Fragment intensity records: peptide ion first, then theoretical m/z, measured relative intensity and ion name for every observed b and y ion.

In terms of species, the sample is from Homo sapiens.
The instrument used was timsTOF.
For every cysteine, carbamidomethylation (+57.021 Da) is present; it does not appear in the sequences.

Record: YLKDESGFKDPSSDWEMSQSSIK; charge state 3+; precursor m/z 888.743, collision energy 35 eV
434.26 51 y4
520.28 46 b4
562.32 34 y5
649.32 32 b5
727.84 47 b13(2+)
736.35 33 b6
741.33 42 y13(2+)
780.39 65 y7
785.36 49 b14(2+)
909.43 42 y8
940.44 41 b8
964.94 22 y17(2+)
1008.44 51 b17(2+)
1008.45 100 y18(2+)
1072.98 47 y19(2+)
1115.98 37 b19(2+)
1130.49 15 y20(2+)

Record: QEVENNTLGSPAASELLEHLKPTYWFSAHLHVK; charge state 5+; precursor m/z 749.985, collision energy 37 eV
258.11 38 b2
357.18 32 b3
396.23 39 y7(2+)
469.76 54 y8(2+)
486.22 42 b4
562.80 28 y9(2+)
600.26 50 b5
633.38 15 y5
644.34 58 y10(2+)
704.42 52 y6
714.31 100 b6
743.39 78 y12(2+)
791.45 27 y7
807.43 41 y13(2+)
815.35 27 b7
863.98 33 y14(2+)
932.50 31 y15(2+)
938.52 25 y8
997.03 41 y16(2+)
1110.11 20 y18(2+)
1124.60 35 y9
1174.63 27 y19(2+)
1218.15 34 y20(2+)
1230.12 59 b23(2+)
1287.66 27 y10
1485.76 14 y12

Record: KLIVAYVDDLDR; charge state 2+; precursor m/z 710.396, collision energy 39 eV
355.27 53 b3
403.23 100 y3
454.34 66 b4
518.26 58 y4
525.38 54 b5
688.44 45 b6
732.35 41 y6
895.42 32 y7
966.45 81 y8
1065.52 31 y9
1178.61 31 y10
1291.69 12 y11

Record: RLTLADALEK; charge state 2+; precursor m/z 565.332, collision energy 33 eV
276.16 51 y2
371.24 69 b3
389.24 62 y3
460.28 47 y4
555.36 74 b5
670.39 51 b6
741.43 43 b7
854.51 31 b8
860.47 17 y8
983.55 100 b9

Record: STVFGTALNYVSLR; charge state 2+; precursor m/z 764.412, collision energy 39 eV
375.24 46 y3
435.22 48 b4
474.30 72 y4
593.29 36 b6
637.37 47 y5
664.33 46 b7
751.41 100 y6
864.49 27 y7
891.46 9 b9
935.53 40 y8
1036.58 52 y9
1093.60 98 y10
1240.67 33 y11
1339.74 29 y12

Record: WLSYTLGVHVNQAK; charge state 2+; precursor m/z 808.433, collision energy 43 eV
218.15 59 y2
300.17 47 b2
387.20 58 b3
460.25 74 y4
550.27 16 b4
559.32 65 y5
651.31 52 b5
696.38 100 y6
795.45 55 y7
852.47 44 y8
920.49 50 b8
965.55 80 y9
1057.55 25 b9
1066.60 14 y10
1229.66 36 y11
1316.70 55 y12
1429.78 50 y13

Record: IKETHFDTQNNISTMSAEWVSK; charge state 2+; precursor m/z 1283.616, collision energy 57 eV
371.23 70 b3
519.29 24 y4
648.34 55 y5
756.40 78 b6
806.40 100 y7
937.44 60 y8
1125.52 44 y10

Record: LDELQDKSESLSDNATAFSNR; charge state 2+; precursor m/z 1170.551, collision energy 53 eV
358.16 57 b3
523.26 73 y4
599.30 92 b5
766.38 100 y7
880.43 22 y8
1058.50 55 b9
1498.68 10 y14

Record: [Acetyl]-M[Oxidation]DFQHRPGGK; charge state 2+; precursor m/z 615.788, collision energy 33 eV
305.08 80 b2
358.21 100 y4
514.31 67 y5
580.21 55 b4
651.37 52 y6
779.43 54 y7
873.37 95 b6
926.50 16 y8
1041.52 21 y9

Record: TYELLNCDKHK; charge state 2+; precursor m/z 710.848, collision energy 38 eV
265.12 64 b2
284.17 45 y2
394.16 85 b3
412.27 62 y3
507.24 56 b4
527.29 18 y4
687.32 49 y5
734.37 77 b6
801.37 68 y6
914.45 83 y7
1009.43 35 b8
1027.54 37 y8
1156.58 100 y9
1319.64 63 y10